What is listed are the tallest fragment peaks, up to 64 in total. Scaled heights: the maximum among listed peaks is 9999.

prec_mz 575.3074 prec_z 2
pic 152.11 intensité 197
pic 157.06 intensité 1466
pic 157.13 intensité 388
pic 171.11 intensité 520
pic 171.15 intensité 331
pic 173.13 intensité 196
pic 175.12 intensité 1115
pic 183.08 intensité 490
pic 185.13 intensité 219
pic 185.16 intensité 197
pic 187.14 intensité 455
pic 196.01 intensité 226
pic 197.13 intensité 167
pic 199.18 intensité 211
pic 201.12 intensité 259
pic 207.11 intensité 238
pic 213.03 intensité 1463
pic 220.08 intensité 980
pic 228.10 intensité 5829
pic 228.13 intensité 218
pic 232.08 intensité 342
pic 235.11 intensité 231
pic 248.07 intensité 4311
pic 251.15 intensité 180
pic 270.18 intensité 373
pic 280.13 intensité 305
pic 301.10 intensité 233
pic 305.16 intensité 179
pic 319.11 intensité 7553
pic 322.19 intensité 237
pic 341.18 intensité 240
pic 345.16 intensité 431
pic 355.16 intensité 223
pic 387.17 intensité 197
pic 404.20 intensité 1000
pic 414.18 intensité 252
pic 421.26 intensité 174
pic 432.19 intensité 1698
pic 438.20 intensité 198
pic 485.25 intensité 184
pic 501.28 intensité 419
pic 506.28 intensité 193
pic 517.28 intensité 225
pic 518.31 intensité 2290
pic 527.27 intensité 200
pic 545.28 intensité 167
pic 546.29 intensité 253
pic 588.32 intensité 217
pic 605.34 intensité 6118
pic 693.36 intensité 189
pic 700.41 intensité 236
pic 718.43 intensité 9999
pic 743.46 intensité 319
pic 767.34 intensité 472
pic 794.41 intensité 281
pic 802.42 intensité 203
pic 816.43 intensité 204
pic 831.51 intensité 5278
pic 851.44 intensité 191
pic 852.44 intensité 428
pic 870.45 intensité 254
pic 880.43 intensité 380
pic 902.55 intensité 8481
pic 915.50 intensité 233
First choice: SC[+57.0215]AILSPVFR (0.99)
Modifications: carbamidomethylation on C2
Chemical formula: C51H84N14O14S
Mass error: -0.8 ppm
Explained intensity: 75%
Backbone bonds with an ion: 8 of 9
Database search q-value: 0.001
Measured neutral mass: 1148.600 Da
Order not shown by the fragments: S1-C2
Peak annotations:
157.13: int AI-CO
173.13: int LS-CO
175.12: y_1
185.13: int AI
197.13: int PV
201.12: int LS
220.08: a_2
232.08: int C[+57.0215]A
248.07: b_2
301.10: b_3-H2O
305.16: y_2-NH3
319.11: b_3
322.19: y_2
345.16: int C[+57.0215]AI
404.20: a_4
414.18: b_4-H2O
421.26: y_3
432.19: b_4
501.28: y_4-NH3
517.28: a_5
518.31: y_4
527.27: b_5-H2O
545.28: b_5
588.32: y_5-NH3
605.34: y_5
700.41: y_6-H2O
718.43: y_6
831.51: y_7
902.55: y_8

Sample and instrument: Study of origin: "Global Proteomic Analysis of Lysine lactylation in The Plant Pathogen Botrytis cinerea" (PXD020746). Recorded for this sample: organism: Botrytis cinerea; strain: B05.10; material: mycelium; genotype: wild type; medium: YEPD; extract: anti-lactyllysine enriched tryptic peptides. Digestion enzyme: trypsin. Peptides were fragmented with HCD and the spectra were recorded on Q Exactive HF.